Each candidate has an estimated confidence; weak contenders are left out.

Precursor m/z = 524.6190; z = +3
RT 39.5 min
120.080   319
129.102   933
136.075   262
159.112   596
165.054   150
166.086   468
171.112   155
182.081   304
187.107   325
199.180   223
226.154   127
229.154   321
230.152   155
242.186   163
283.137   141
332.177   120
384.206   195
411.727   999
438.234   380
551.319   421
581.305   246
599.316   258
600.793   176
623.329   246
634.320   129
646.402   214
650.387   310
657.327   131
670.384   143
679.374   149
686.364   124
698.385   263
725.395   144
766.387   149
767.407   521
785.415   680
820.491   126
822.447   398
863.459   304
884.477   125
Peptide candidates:
#1 TPKPPQDSAVIKAGY - 0.90
Modified residues: none; Chemical formula: C71H114N18O22; Share of listed intensity explained: 18%; Bonds covered: 5 of 14; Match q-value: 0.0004; Measured neutral mass: 1570.835 Da; Residues the ladder does not order: T1-K3, P4-A9, K12-G14
Fragment matches: 182.08 y1 | 438.23 y4 | 551.32 y5 | 650.39 y6 | 623.33 y12^2 | 171.11 a2 | 136.08 imm(Y)

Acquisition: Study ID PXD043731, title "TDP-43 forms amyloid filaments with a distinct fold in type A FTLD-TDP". The biological source of the sample is Homo sapiens. Protein digestion was performed with chymotrypsin. Note that the data were acquired on Orbitrap Eclipse with HCD fragmentation.